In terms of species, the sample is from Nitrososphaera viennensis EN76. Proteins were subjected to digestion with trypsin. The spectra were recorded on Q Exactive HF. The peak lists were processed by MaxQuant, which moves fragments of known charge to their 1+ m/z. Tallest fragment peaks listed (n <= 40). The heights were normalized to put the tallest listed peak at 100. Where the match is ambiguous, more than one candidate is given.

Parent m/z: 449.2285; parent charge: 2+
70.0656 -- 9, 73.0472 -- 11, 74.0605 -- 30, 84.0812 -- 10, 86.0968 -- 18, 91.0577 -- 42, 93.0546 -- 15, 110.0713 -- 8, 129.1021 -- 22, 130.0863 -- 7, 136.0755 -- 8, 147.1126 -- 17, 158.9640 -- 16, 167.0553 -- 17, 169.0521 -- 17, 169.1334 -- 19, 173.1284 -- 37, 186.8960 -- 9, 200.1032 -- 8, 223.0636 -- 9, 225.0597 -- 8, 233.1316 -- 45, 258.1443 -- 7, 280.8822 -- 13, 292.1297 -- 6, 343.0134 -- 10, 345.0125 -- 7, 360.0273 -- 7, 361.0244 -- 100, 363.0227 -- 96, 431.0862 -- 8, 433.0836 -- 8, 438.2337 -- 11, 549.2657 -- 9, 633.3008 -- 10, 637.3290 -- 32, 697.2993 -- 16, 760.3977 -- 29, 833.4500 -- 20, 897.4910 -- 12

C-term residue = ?
That is lysine (K).

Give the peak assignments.
y1 +K = 147.1126 | y3 +YQ = 438.2337 | y5 +AQ = 637.3290 | y1-H2O = 129.1021 | y1-NH3 = 130.0863 | y2-NH3 = 258.1443 | y4-NH3 = 549.2657 | a2 = 233.1316 | imm. K-NH3 = 84.0812 | imm. L/I = 86.0968 | imm. Y = 136.0755

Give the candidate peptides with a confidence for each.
{"M[+15.9949]IAQYQK": "98%"}

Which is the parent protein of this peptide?
4Fe-4S ferredoxin iron-sulfur binding domain protein (NVIE_000360, A0A060HBR3), residues 135 to 141.

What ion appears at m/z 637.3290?
The ion y5 gives the peak at m/z 637.3290; it corresponds to the last 5 residues (AQYQK), charge 1+.